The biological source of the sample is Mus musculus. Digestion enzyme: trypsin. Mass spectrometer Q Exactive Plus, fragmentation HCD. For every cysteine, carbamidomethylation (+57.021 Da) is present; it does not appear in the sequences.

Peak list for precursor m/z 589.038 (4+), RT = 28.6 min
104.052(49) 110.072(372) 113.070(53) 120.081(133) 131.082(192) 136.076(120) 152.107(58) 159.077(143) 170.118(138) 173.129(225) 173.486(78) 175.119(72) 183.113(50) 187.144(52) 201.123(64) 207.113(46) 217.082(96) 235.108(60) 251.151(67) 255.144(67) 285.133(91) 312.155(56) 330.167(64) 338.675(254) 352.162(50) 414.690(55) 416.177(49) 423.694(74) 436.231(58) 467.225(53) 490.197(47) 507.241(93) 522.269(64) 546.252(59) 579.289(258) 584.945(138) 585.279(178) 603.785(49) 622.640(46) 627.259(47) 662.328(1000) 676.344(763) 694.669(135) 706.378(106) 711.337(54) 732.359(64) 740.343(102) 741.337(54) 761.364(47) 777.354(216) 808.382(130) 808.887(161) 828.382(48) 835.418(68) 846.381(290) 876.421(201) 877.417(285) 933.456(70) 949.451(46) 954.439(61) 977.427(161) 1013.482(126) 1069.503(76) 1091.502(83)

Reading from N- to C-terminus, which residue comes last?
It is arginine (R).

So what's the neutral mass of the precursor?
Multiplying (m/z − 1.00728) by 4 gives a neutral mass of 2352.123 Da.

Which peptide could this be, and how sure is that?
{"ASLSELHCDK[hydroxyisobutyryl]LHVDPENFR": 0.90}

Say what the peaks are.
ion	m/z
y5	662.328
immonium H	110.072
y6	777.354
y7	876.421
a2	131.082
y13+++ isotope	585.279
y12++ isotope	808.887
b2	159.077
y13+++	584.945
y16+++	694.669
immonium F	120.081
y12++	808.382
y8	1013.482
y8++	507.241
y1	175.119
y14++	933.456
y17+++	732.359
internal LSE	330.167
y3	436.231
internal VDP	312.155
internal SELH	467.225
internal HVD	352.162
internal HCDK[hydroxyisobutyryl]	627.259
internal CDK[hydroxyisobutyryl]	490.197
y18+++	761.364
y14+++	622.640